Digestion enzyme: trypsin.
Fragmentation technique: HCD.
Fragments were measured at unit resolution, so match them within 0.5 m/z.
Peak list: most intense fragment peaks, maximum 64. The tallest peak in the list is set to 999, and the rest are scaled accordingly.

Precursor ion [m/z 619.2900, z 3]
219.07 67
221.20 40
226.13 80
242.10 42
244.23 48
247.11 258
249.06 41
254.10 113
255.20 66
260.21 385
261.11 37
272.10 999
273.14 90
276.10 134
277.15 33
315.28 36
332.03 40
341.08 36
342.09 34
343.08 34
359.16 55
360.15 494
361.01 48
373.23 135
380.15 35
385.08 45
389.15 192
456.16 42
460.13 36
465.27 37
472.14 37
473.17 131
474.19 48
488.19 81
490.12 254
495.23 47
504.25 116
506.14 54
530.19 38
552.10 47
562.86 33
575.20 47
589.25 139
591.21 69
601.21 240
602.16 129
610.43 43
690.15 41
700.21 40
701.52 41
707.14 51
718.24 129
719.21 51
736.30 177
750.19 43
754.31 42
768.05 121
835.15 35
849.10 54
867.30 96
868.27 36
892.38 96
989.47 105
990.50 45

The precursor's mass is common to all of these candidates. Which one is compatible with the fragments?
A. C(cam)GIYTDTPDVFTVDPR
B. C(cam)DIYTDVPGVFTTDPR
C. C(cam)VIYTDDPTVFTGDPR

B, that is, C(cam)DIYTDVPGVFTTDPR. Matched b and y ion counts: 1 for A, 15 for B and 9 for C.

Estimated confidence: firm
Assignments: y2 +PR (272.10) | y4 +TD (488.19) | y5 +T (589.25) | y6 +F (736.30) | y8 +GV (892.38) | y9 +P (989.47) | y9(2+) (495.23) | b2 +C(cam)D (276.10) | b3 +I (389.15) | b4 +Y (552.10) | b7 +TDV (867.30) | y2-H2O (254.10) | y6-H2O (718.24) | b6-H2O (750.19) | y6-H2O+i (719.21) | b7+i (868.27) | y9+i (990.50)